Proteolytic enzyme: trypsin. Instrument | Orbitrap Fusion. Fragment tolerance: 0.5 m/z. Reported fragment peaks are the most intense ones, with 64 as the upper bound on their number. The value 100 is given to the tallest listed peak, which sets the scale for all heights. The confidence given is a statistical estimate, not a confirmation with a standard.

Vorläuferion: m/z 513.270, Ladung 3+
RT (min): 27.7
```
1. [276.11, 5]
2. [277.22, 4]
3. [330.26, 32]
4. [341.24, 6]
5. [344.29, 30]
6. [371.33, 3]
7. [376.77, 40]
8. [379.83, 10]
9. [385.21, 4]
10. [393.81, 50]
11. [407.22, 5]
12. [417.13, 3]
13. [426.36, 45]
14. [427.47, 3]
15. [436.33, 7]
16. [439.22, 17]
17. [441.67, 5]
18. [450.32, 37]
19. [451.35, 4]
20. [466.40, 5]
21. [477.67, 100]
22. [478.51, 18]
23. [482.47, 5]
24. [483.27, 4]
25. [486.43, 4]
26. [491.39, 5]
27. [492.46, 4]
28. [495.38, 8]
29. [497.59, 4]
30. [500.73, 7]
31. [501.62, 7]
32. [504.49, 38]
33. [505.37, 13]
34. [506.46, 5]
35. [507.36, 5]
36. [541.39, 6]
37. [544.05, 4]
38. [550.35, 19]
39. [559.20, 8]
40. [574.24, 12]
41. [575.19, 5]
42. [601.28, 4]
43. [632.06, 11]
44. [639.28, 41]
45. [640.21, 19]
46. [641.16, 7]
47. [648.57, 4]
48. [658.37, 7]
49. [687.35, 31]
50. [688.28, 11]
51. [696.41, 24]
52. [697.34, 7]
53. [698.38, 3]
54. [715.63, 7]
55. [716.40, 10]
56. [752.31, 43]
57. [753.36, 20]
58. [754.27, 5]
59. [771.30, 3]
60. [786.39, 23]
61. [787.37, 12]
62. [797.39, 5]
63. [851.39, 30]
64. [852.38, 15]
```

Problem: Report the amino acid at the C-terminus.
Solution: The residue is lysine (K).

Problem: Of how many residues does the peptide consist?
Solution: 13 residues long.

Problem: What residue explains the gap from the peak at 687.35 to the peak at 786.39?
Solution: Here the gap is 99.04, a match for valine (V) with its residue mass of 99.07.

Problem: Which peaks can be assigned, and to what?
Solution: y2 +EK 276.11 | y3 +Y 439.22 | y5 +EA 639.28 | y6 +L 752.31 | y6 2+ 376.77 | y7 +V 851.39 | y7 2+ 426.36 | b5 574.24 | b6 +I 687.35 | b6 2+ 344.29 | b7 +V 786.39 | b7 2+ 393.81 | b8 2+ +L 450.32 | b10 2+ +EA 550.35 | b11 2+ or y11-H2O 2+ 632.06 | b12 2+ or y12-H2O 2+ 696.41 | y5 iso1 640.21 | b6 iso1 688.28 | y6 iso1 753.36 | b7 iso1 787.37 | y7 iso1 852.38

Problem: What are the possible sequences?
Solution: KEMQGIVLEAYEK
Estimated probability: 0.99
Runners-up: none in contention

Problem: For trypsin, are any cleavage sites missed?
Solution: 1 missed, following K1.

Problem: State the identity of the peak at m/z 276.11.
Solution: m/z 276.11 is labelled y2, which refers to the last 2 residues (EK), charge 1+.

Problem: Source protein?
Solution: Putative septation protein SpoVG (spoVG, A0AAC9QTK1), residues 70 to 82.